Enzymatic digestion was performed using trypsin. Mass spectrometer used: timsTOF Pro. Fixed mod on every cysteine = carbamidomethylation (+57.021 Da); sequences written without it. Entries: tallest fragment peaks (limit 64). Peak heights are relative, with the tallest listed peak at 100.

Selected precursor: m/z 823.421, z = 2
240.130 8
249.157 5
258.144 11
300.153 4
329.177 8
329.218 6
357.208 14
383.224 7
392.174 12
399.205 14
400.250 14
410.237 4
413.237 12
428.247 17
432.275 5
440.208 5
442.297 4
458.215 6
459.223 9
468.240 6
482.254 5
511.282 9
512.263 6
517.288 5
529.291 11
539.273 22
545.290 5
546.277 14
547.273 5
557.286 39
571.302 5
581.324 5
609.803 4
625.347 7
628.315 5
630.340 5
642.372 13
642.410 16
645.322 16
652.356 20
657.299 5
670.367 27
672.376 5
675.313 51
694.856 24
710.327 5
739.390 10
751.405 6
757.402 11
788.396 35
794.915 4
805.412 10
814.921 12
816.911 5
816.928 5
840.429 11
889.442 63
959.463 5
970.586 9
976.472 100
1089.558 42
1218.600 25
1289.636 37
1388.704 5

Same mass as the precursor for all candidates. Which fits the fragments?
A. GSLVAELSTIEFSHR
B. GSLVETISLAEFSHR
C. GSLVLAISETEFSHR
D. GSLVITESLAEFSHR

(A)

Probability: 0.99
Fragment matches: 240.130 b3-H2O, 258.144 b3, 300.153 VAE internal, 329.218 a4, 357.208 b4, 399.205 y3, 400.250 a5, 410.237 b5-H2O, 413.237 LVAE internal, 428.247 b5, 529.291 a6, 539.273 b6-H2O, 545.290 y9++, 546.277 y4, 557.286 b6, 609.803 y10++, 642.372 a7, 645.322 y11++, 652.356 b7-H2O, 657.299 y5-H2O, 670.367 b7, 675.313 y5, 694.856 y12++, 739.390 b8-H2O, 751.405 y13++, 757.402 b8, 788.396 y6, 794.915 y14++, 814.921 parent-NH3++, 840.429 b9-H2O, 889.442 y7, 959.463 y8-NH3, 976.472 y8, 1089.558 y9, 1218.600 y10, 1289.636 y11, 1388.704 y12